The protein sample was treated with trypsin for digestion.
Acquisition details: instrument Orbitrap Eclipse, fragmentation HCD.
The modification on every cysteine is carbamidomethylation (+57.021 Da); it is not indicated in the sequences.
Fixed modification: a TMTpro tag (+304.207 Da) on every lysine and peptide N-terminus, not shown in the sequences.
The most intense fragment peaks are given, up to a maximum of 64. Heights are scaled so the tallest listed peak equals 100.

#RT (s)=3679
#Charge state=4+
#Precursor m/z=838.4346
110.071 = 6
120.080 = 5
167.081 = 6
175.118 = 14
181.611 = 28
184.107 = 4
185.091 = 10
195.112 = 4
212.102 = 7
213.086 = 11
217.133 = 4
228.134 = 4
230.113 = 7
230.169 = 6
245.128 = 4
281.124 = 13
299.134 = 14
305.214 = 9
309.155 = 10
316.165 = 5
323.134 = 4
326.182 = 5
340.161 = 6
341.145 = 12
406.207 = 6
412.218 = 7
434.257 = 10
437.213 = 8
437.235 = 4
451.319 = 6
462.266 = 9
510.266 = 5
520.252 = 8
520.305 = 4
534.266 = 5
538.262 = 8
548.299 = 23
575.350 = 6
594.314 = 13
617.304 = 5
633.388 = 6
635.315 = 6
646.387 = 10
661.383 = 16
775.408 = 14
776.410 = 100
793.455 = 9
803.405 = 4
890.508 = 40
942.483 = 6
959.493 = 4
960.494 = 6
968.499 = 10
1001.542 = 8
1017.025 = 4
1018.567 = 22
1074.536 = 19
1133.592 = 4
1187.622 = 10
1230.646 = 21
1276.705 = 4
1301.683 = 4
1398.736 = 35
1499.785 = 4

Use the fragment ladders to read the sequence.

With m/z 838.4346 and charge 4+, the precursor has a neutral mass of 3349.709 Da.

y series from the C-terminal end, starting value H2O + H+ (19.018):
y1 175.118: +156.100 = R
y 462.266: +287.148 = a gap that fits M + R (order open)
y 575.350: +113.084 = L/I
y 646.387: +71.037 = A
y 793.455: +147.068 = F
y 890.508: +97.053 = P
y 1018.567: +128.059 = Q
y 1133.592: +115.025 = D
y 1230.646: +97.054 = P
y 1301.683: +71.037 = A
y 1398.736: +97.053 = P
y 1499.785: +101.049 = T
Subtract the last y ion from the whole peptide (MH+): 1850.93 = unidentified residues

b series from the N-terminal end, starting value H+ (1.007):
b1 434.257: +433.250 = E with the terminal +304.21
b2 548.299: +114.042 = N
b3 661.383: +113.084 = L/I
b4 776.410: +115.027 = D
b6 960.494: +184.084 = a gap that fits P + S (order open)
b7 1074.536: +114.042 = N
b8 1187.622: +113.086 = L/I

Given the precursor mass, the b ion at 1187.622 and the y ion at 1499.785 break bonds that are 664.32 apart: unidentified residues

Sequence with mass gaps: ENLD[184.084 Da]NL[664.32 Da]TPAPDQPFAL[287.148 Da]R. Mass does not tell L from I, so L stands for either.

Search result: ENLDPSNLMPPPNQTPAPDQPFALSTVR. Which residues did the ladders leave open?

PS accounts for the 184.084 gap (calc. 184.085).
MPPPNQ accounts for the 664.32 gap (calc. 664.300).
STV accounts for the 287.148 gap (calc. 287.148).
Its calculated mass is 3349.694 Da, and the precursor gives 3349.709.

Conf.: 0.99
Annotation: {"b4": 776.410, "y8": 890.508, "y13": 1398.736, "b2": 548.299, "y9": 1018.567, "y11": 1230.646, "b7": 1074.536, "b3": 661.383, "int(PSN)": 299.134, "y1": 175.118, "int(PSN-H2O)": 281.124, "int(PDQ)": 341.145, "int(DP)": 213.086, "y6": 646.387, "int(PPN)": 309.155, "y18^2": 968.499, "b8": 1187.622, "b1": 434.257, "int(PS)": 185.091, "y4": 462.266, "y7": 793.455, "whole tag": 305.214, "int(PPNQ)": 437.213, "int(PPNQT)": 538.262, "y9-NH3": 1001.542, "int(PSNL)": 412.218, "int(QT)": 230.113, "int(PN)": 212.102, "int(PS-H2O)": 167.081, "int(PPPN)": 406.207, "a3": 633.388, "b6": 960.494, "int(PPPNQT)": 635.315, "b6-H2O": 942.483, "int(PNQ)": 340.161, "y5": 575.350, "int(PFA)": 316.165, "int(PPPNQ)": 534.266, "F immonium": 120.080, "y14": 1499.785, "y10": 1133.592, "int(PP)": 195.112, "y12": 1301.683, "a2": 520.305, "int(PN-CO)": 184.107, "int(PF)": 245.128, "y19^2": 1017.025, "y18-H2O^2": 959.493, "int(PF-CO)": 217.133, "int(NL)": 228.134}